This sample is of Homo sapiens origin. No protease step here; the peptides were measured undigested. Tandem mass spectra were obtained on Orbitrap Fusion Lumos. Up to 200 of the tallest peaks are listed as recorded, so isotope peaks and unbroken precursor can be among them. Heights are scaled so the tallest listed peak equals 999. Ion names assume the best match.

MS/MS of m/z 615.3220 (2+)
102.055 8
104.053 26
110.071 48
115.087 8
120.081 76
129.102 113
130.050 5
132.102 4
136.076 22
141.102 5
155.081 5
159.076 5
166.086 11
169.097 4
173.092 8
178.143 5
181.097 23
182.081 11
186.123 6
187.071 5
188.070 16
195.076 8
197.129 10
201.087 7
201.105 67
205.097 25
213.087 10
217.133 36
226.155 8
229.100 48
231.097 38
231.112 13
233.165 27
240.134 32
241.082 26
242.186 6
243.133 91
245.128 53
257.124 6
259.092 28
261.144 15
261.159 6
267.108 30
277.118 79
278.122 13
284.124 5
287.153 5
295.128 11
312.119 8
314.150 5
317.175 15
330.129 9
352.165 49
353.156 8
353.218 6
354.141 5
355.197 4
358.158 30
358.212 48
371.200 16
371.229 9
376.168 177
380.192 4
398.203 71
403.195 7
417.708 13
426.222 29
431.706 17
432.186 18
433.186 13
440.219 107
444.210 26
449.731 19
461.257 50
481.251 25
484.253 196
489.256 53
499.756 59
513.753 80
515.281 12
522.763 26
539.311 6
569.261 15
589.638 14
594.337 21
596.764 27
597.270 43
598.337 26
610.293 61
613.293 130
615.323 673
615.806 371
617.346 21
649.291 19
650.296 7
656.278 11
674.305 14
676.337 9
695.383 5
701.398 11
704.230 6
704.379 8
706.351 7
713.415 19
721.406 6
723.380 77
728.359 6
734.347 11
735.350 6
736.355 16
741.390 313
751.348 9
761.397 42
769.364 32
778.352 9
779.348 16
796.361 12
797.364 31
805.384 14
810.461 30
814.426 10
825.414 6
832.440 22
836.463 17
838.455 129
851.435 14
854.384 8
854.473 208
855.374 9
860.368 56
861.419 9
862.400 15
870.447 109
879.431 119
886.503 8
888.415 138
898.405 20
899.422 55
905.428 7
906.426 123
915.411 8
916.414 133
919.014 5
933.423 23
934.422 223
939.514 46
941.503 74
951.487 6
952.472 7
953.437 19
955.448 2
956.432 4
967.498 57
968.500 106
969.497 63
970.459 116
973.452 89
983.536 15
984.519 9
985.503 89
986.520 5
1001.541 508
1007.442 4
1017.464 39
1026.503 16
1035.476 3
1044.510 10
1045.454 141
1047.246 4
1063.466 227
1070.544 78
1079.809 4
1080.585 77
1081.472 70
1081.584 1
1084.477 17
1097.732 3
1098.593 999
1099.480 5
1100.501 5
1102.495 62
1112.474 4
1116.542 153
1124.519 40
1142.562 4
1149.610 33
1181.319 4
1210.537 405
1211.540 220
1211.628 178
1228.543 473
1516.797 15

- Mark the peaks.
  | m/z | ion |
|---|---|
| 132.102 | y1 |
| 261.144 | y2 |
| 398.203 | y3 |
| 613.293 | y5 |
| 741.390 | y6 |
| 371.200 | y6++ |
| 854.473 | y7 |
| 1001.541 | y8 |
| 1098.593 | y9 |
| 229.100 | b2 |
| 376.168 | b3 |
| 489.256 | b4 |
| 617.346 | b5 |
| 704.379 | b6 |
| 832.440 | b7 |
| 243.133 | y2-H2O |
| 380.192 | y3-H2O |
| 723.380 | y6-H2O |
| 836.463 | y7-H2O |
| 983.536 | y8-H2O |
| 984.519 | y8-NH3 |
| 1080.585 | y9-H2O |
| 358.158 | b3-H2O |
| 814.426 | b7-H2O |
| 951.487 | b8-H2O |
| 952.472 | b8-NH3 |
| 201.105 | a2 |
| 461.257 | a4 |
| 615.323 | parent++ |
| 353.156 | int SQH |
| 358.212 | int PFI |
| 481.251 | int KSQH |
| 701.398 | int PFIKSQ |
| 102.055 | imm(E) |
| 104.053 | imm(M) |
| 110.071 | imm(H) |
| 120.081 | imm(F) |
| 1081.584 | y9-H2O 13C |

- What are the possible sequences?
  MPFIKSQHEL [near certain, 99%]

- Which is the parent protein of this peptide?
  Protein zwilch homolog (ZWILCH, Q9H900), residues 478 to 487.

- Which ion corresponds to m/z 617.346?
  The m/z 617.346 peak is b5, meaning the first 5 residues (MPFIK), charge 1+.

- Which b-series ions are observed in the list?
  b2, b3, b4, b5, b6 and b7.

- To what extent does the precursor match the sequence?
  theoretical_mz=615.3210; error=+1.6 ppm.